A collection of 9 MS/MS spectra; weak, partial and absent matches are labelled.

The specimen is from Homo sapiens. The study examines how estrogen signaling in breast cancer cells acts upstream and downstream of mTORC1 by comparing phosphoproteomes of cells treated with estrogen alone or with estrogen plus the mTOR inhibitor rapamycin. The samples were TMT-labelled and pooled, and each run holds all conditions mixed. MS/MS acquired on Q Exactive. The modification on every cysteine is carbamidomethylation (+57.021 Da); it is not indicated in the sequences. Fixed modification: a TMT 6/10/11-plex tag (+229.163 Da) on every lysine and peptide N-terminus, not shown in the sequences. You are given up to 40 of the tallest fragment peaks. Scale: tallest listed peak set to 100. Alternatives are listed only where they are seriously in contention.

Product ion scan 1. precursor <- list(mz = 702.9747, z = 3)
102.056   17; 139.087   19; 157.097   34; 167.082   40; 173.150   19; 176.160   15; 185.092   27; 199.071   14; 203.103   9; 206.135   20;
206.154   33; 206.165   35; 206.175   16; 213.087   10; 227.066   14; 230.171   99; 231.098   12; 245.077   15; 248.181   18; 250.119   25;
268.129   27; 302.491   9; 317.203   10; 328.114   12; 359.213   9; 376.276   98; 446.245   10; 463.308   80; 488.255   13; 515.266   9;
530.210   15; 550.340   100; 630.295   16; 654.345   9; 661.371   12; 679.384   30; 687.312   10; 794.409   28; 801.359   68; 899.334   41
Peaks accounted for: 376.276 (y1), 463.308 (y2), 550.340 (y3), 679.384 (y4), 794.409 (y5), 317.203 (b1), 446.245 (b2), 899.334 (b6), 661.371 (y4-H2O), 515.266 (b3-H3PO4), 630.295 (b4-H3PO4), 687.312 (b5-H3PO4), 801.359 (b6-H3PO4), 157.097 (PS-CO internal), 167.082 (PS-H2O internal), 185.092 (PS internal), 203.103 (TE-CO internal), 213.087 (TE-H2O internal), 227.066 (ED-H2O internal), 231.098 (TE internal), 245.077 (ED internal), 530.210 (PSTED internal), 102.056 (immonium E), 230.171 (intact tag)
Candidate sequences:
1. SES(ph)DGNPSTEDESSK 0.99

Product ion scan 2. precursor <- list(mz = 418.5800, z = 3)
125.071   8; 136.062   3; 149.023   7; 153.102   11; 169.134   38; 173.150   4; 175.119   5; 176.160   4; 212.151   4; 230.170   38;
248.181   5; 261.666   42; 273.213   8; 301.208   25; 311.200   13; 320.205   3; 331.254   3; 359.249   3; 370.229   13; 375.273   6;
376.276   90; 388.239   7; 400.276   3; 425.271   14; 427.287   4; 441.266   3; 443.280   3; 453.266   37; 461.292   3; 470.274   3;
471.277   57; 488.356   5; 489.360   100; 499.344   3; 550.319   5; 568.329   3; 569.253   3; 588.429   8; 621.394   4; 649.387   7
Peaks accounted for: 376.276 (y1), 489.360 (y2), 588.429 (y3), 301.208 (b1), 388.239 (b2), 569.253 (b3), 359.249 (y1-NH3), 370.229 (b2-H2O), 471.277 (b3-H3PO4), 568.329 (b4-H3PO4), 273.213 (a1), 230.170 (intact tag)
Candidate sequences:
1. AST(ph)PVLK 0.95
2. AS(ph)TPVLK 0.05
Too few site-determining ions to place the modification firmly.

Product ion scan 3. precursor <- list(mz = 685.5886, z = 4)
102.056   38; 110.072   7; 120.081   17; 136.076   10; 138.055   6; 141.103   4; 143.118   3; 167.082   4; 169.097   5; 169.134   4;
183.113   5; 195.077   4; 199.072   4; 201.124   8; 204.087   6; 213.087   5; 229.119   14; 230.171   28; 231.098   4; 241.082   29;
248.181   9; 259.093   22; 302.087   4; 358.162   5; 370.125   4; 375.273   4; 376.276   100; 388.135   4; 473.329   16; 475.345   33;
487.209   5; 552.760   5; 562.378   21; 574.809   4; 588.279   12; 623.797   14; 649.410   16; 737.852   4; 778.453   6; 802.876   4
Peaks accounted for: no ion series assigned
Candidate sequences: unknown

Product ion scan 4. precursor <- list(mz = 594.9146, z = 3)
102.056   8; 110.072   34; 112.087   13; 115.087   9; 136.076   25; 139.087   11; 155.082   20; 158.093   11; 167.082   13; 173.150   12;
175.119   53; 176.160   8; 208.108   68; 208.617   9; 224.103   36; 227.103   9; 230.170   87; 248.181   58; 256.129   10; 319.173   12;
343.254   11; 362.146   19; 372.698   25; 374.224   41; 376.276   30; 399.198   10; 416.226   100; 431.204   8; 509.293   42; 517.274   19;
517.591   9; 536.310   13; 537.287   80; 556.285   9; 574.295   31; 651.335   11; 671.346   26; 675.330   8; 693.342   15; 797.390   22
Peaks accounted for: 175.119 (y1), 319.173 (y3), 416.226 (y4), 208.617 (y4^2+), 517.274 (y5), 574.295 (y6), 671.346 (y7), 374.224 (b2), 537.287 (b3), 158.093 (y1-NH3), 399.198 (y4-NH3), 556.285 (y6-H2O), 797.390 (y9-H3PO4), 693.342 (b5-H3PO4), 509.293 (a3), 155.082 (PG internal), 256.129 (PGT internal), 112.087 (immonium R-NH3), 136.076 (immonium Y), 230.170 (intact tag)
Candidate sequences:
1. SGYSS(ph)PGS(ph)PGTPGSR 0.80
2. SGYS(ph)SPGS(ph)PGTPGSR 0.15
Too few site-determining ions to place the modification firmly.

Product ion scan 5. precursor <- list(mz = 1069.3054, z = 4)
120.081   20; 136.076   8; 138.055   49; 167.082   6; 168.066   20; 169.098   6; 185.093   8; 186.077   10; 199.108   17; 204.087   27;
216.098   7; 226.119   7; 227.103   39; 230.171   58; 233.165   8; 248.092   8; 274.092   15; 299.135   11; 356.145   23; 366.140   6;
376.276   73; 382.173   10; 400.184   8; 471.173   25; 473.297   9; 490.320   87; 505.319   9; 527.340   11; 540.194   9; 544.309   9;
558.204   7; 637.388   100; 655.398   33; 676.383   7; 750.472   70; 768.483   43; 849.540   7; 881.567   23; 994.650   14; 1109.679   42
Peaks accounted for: no ion series assigned
Candidate sequences: no confident match

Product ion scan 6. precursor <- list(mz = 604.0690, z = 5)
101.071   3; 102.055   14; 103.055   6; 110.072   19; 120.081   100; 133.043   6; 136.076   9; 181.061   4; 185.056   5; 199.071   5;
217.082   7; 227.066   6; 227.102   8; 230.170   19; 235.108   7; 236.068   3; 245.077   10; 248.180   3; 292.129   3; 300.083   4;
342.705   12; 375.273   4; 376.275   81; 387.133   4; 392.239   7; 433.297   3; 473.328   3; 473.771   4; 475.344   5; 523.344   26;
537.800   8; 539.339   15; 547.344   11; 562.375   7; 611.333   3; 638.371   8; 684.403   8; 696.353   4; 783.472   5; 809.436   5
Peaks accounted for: no ion series assigned
Candidate sequences: no peptide assigned

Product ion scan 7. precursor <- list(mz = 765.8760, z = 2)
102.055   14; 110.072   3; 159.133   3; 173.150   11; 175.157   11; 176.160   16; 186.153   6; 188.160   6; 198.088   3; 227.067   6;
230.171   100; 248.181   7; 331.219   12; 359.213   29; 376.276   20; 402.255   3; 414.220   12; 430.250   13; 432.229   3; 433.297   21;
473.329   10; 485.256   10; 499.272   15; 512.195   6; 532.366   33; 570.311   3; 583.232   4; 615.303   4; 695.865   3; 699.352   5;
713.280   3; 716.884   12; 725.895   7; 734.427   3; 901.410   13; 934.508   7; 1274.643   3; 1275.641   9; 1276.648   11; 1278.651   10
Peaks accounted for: 376.276 (y1), 433.297 (y2), 532.366 (y3), 734.427 (y5), 934.508 (y7), 359.213 (b1), 430.250 (b2), 499.272 (b3-H3PO4), 570.311 (b4-H3PO4), 699.352 (b5-H3PO4), 901.410 (b7-H3PO4), 331.219 (a1), 402.255 (a2), 716.884 (p-H3PO4^2+), 102.055 (immonium E), 230.171 (intact tag)
Candidate sequences:
1. EAS(ph)AESDVGK 0.99

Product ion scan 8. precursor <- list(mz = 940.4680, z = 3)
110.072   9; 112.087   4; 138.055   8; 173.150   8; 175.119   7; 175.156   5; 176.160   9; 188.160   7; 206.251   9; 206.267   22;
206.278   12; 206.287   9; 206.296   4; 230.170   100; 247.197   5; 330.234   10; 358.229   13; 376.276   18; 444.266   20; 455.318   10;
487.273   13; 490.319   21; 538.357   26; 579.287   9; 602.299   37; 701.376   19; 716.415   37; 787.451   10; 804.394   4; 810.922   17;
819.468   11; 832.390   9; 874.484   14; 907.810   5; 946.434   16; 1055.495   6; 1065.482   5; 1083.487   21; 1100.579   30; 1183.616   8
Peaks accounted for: 376.276 (y1), 490.319 (y2), 716.415 (y4), 787.451 (y5), 874.484 (y6), 1100.579 (y8), 358.229 (b1), 487.273 (b2), 602.299 (b3), 832.390 (b5), 946.434 (b6), 1083.487 (b7), 1183.616 (y9-H3PO4), 819.468 (y11-H3PO4^2+), 1065.482 (b7-H2O), 810.922 (b10-H3PO4^2+), 330.234 (a1), 804.394 (a5), 1055.495 (a7), 455.318 (PK internal), 110.072 (immonium H), 230.170 (intact tag)
Candidate sequences:
1. QEDTENHPKT(ph)PESAPENK as its M+1 isotope 0.99

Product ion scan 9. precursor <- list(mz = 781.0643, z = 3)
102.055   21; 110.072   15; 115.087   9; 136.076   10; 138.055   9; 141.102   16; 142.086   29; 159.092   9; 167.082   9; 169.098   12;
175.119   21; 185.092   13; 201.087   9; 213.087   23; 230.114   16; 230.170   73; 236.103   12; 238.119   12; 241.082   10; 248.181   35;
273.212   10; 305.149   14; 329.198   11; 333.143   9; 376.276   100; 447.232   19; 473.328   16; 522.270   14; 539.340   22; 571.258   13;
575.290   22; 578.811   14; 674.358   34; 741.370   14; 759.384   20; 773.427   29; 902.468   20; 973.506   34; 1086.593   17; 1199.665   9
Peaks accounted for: no ion series assigned
Candidate sequences: no confident match